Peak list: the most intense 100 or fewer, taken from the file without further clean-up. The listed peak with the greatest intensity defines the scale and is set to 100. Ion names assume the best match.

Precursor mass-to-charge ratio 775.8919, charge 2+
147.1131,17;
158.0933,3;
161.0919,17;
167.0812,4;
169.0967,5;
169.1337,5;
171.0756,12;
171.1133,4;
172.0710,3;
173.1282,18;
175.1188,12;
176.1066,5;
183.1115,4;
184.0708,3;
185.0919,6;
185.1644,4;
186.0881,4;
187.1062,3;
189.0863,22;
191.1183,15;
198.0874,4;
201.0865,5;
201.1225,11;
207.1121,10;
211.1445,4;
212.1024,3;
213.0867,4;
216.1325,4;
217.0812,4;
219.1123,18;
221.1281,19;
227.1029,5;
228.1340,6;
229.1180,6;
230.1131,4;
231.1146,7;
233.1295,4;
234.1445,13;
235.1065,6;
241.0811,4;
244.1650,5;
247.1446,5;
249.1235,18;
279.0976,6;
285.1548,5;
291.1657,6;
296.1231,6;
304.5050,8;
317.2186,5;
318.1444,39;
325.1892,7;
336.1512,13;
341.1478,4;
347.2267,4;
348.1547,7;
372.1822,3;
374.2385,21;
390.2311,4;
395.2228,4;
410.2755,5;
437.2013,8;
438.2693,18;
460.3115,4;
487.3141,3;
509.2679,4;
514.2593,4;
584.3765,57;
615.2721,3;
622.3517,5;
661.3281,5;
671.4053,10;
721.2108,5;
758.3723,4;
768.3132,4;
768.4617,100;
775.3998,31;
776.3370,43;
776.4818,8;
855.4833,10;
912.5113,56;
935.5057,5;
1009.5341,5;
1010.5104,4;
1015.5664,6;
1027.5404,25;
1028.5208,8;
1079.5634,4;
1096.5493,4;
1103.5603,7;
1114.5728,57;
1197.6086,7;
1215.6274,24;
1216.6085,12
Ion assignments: y8 = 768.4617; y6 = 584.3765; y12 = 1114.5728; y10 = 912.5113; b3-H2O = 318.1444; y11 = 1027.5404; y13 = 1215.6274; b2 = 189.0863; y4 = 374.2385; int. FT-CO = 221.1281; int. FT = 249.1235; int. PLGGI = 438.2693; a2 = 161.0919; y1 = 147.1131; b3 = 336.1512; b2-H2O = 171.0756; y7 = 671.4053; int. SF-CO = 207.1121; y9 = 855.4833; b4 = 437.2013; y13-H2O = 1197.6086; int. FT-H2O = 231.1146; int. SP = 185.0919; int. LGG = 228.1340; int. SF = 235.1065; y11-H2O = 1009.5341; y3 = 317.2186; y11-NH3 = 1010.5104; int. SP-H2O = 167.0812; y12-H2O = 1096.5493; int. PL = 211.1445; int. PSPLGG = 509.2679; int. LG = 171.1133
Putative IDs:
- TSFTSDGSPSPLGGIK (confident)
Error: +4.4 ppm
Cleavages seen: 12 of 15
Protein's organism: Homo sapiens
Stretches of unproven order: T1-S2, P11-L12, G14-I15

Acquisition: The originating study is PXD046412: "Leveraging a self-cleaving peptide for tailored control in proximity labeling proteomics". The biological source of the sample is Homo sapiens. Digestion: trypsin. Measured on Q Exactive HF. Charge deconvolution was applied to those fragments whose charge was readable.